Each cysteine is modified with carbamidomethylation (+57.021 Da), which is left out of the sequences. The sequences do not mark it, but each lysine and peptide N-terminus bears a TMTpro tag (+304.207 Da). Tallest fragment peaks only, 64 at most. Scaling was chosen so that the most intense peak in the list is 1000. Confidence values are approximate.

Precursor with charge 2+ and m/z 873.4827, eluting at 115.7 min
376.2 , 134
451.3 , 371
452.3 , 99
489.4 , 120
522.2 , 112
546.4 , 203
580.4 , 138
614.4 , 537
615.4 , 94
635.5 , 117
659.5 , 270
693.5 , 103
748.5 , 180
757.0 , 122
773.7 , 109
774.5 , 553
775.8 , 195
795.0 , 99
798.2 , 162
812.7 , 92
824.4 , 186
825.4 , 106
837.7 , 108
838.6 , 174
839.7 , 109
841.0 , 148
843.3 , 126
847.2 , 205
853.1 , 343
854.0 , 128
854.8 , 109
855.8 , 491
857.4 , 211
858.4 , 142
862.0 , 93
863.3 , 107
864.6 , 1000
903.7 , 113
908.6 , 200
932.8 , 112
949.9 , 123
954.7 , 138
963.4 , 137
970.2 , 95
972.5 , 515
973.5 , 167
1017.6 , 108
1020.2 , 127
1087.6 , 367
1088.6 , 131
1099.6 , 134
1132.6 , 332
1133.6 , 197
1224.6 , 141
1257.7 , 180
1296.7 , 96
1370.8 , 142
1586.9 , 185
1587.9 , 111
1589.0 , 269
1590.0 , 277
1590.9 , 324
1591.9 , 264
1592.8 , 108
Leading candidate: ALGLN(+0.98)ENDYK - confident, 99%
Monoisotopic mass: 1744.9493 Da
Error: +0.9 ppm
Explained intensity: 44%
Bonds covered: 9 of 9
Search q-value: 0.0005
Protein match: Unconventional myosin-VI (MYO6, Q9UM54)
Protein positions: 741-750
Neutral mass: 1744.951 Da
Order not shown by the fragments: none
Fragment assignments: 376.2 b1, 451.3 y1, 452.3 y1+i, 489.4 b2, 546.4 b3, 614.4 y2, 615.4 y2+i, 659.5 b4, 774.5 b5, 864.6 precursor-H2O²⁺, 903.7 b6, 972.5 y5, 973.5 y5+i, 1017.6 b7, 1087.6 y6, 1088.6 y6+i, 1132.6 b8, 1133.6 b8+i, 1257.7 y8, 1370.8 y9

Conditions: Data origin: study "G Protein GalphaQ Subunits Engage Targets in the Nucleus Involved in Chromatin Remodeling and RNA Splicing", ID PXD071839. Organism: Homo sapiens. Experimental condition: strain: HEK293A; material: cells; extract: streptavidin pulldown of biotinylated proteins; multiplexed conditions: Galphaq(Q209L)-TurboID, Galphaq(wild type)-TurboID, TurboID-CaaX control. Proteolytic enzyme: trypsin. Spectra were recorded on Orbitrap Fusion using CID fragmentation. Fragment masses are of low resolution, good to about 0.5 m/z.